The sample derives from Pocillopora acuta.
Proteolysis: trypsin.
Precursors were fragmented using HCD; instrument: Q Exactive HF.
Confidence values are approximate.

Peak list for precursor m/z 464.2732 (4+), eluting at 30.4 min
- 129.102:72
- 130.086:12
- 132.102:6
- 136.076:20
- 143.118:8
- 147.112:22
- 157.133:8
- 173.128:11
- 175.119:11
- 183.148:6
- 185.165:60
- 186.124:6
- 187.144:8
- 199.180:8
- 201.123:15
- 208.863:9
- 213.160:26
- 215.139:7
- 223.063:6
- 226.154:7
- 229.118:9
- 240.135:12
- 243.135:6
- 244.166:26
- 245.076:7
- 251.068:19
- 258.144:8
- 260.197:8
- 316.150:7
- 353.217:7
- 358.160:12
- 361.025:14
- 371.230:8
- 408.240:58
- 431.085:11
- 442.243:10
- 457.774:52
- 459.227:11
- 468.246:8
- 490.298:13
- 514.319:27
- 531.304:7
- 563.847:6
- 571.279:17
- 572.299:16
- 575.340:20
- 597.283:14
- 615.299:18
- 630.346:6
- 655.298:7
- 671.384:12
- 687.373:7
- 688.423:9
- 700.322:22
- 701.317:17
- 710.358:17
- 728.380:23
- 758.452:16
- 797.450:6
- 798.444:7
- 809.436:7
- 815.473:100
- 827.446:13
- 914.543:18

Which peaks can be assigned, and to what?
147.112 y1, 244.166 y2, 758.452 y7, 815.473 y8, 408.240 y8 2+, 914.543 y9, 457.774 y9 2+, 514.319 y10 2+, 563.847 y11 2+, 258.144 b2, 371.230 b3, 615.299 b5, 728.380 b6, 827.446 b7, 129.102 y1-H2O, 130.086 y1-NH3, 226.154 y2-H2O, 798.444 y8-NH3, 240.135 b2-H2O, 353.217 b3-H2O, 468.246 b4-H2O, 597.283 b5-H2O, 809.436 b7-H2O, 185.165 internal IV-CO, 201.123 internal ID-CO, 213.160 internal IV, 215.139 internal EI-CO, 229.118 internal ID, 243.135 internal EI, 245.076 internal DE, 358.160 internal IDE

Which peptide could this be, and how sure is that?
EKIDEIVLVGGSTRIPK
Confidence in the match: 99%